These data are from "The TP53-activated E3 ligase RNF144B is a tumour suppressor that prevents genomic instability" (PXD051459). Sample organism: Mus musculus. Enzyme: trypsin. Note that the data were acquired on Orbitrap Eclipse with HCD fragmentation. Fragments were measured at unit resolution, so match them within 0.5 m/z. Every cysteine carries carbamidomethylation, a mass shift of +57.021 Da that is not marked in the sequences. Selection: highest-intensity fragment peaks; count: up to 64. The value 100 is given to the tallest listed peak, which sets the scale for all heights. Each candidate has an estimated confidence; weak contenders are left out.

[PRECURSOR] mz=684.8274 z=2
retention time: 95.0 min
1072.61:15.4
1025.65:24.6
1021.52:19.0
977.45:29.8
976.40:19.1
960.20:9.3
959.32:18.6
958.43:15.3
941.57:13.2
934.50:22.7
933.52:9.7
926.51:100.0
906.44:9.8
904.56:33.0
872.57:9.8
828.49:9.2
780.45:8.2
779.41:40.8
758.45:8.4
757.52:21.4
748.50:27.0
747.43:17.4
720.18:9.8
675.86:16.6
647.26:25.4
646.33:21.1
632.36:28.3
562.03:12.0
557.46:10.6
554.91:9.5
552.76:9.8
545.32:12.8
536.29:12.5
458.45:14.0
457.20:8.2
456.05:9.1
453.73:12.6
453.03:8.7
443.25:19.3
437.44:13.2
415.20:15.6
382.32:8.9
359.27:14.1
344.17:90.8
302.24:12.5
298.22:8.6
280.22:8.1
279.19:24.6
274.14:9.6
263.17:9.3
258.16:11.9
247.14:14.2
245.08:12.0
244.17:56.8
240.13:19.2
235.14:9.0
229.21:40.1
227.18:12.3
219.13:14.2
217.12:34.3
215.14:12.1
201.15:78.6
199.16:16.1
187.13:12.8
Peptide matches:
#1 DLDVFFSWDPK [0.99]
Elemental formula: C66H89N13O19
Calculated monoisotopic mass: 1367.6398 Da
Precursor error: +0.3 ppm
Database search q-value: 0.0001
Protein: N-alpha-acetyltransferase 25, NatB auxiliary subunit (Naa25, Q8BWZ3)
Position in protein: 657-667
Species: Mus musculus
Measured neutral mass: 1367.640 Da
Labelled peaks:
1072.61:15.4 [unassigned]
1025.65:24.6 [y8]
1021.52:19.0 [unassigned]
977.45:29.8 [unassigned]
976.40:19.1 [unassigned]
960.20:9.3 [unassigned]
959.32:18.6 [unassigned]
958.43:15.3 [unassigned]
941.57:13.2 [unassigned]
934.50:22.7 [unassigned]
933.52:9.7 [unassigned]
926.51:100.0 [y7]
906.44:9.8 [unassigned]
904.56:33.0 [unassigned]
872.57:9.8 [unassigned]
828.49:9.2 [unassigned]
780.45:8.2 [y6 M+1]
779.41:40.8 [y6]
758.45:8.4 [unassigned]
757.52:21.4 [unassigned]
748.50:27.0 [unassigned]
747.43:17.4 [unassigned]
720.18:9.8 [unassigned]
675.86:16.6 [prec-H2O^2]
647.26:25.4 [unassigned]
646.33:21.1 [unassigned]
632.36:28.3 [y5]
562.03:12.0 [unassigned]
557.46:10.6 [unassigned]
554.91:9.5 [unassigned]
552.76:9.8 [unassigned]
545.32:12.8 [y4]
536.29:12.5 [unassigned]
458.45:14.0 [unassigned]
457.20:8.2 [unassigned]
456.05:9.1 [unassigned]
453.73:12.6 [unassigned]
453.03:8.7 [unassigned]
443.25:19.3 [b4]
437.44:13.2 [unassigned]
415.20:15.6 [a4]
382.32:8.9 [unassigned]
359.27:14.1 [y3]
344.17:90.8 [b3]
302.24:12.5 [unassigned]
298.22:8.6 [unassigned]
280.22:8.1 [unassigned]
279.19:24.6 [unassigned]
274.14:9.6 [unassigned]
263.17:9.3 [unassigned]
258.16:11.9 [unassigned]
247.14:14.2 [unassigned]
245.08:12.0 [unassigned]
244.17:56.8 [y2]
240.13:19.2 [unassigned]
235.14:9.0 [unassigned]
229.21:40.1 [b2]
227.18:12.3 [y2-NH3]
219.13:14.2 [unassigned]
217.12:34.3 [unassigned]
215.14:12.1 [unassigned]
201.15:78.6 [a2]
199.16:16.1 [unassigned]
187.13:12.8 [unassigned]